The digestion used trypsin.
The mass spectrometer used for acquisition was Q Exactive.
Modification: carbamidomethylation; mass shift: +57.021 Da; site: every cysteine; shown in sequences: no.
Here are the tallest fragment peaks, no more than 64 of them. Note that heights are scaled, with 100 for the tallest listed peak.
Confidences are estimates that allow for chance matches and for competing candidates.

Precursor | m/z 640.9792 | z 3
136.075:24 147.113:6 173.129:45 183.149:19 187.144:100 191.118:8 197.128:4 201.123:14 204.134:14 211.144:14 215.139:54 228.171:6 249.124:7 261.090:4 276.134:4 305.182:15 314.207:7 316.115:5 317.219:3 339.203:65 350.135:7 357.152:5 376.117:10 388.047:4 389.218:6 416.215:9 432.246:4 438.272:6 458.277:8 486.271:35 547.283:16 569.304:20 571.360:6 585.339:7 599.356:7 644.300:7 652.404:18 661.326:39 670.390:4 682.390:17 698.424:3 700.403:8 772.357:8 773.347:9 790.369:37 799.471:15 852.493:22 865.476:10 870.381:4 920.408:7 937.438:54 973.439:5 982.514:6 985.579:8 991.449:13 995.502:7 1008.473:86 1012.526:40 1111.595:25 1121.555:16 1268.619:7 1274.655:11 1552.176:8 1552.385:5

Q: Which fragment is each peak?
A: imm Y = 136.075 | y_1 = 147.113 | a_2 = 173.129 | b_2 = 201.123 | y_2 = 204.134 | EDA internal = 316.115 | y_3 = 317.219 | DAY internal = 350.135 | MED internal = 376.117 | y_4 = 432.246 | y_5 = 569.304 | y_6 = 682.390 | y_8 = 852.493 | y_9-17 = 995.502 | y_9 = 1012.526 | y_10 = 1111.595 | y_11 = 1274.655

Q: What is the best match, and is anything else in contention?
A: SLMEDAYVCGLLHDLGK
Match probability: 99%
Likely co-fragmented peptide: TIVPLQFIAFENNQTGK (3+, m/z 640.68): b_2 = 215.139 | y_3 = 305.182 | b_3 = 314.207 | y_5 = 547.283 | b_6 = 652.404 | y_6 = 661.326 | y_7 = 790.369 | b_7 = 799.471 | y_8 = 937.438 | y_9 = 1008.473 | y_10 = 1121.555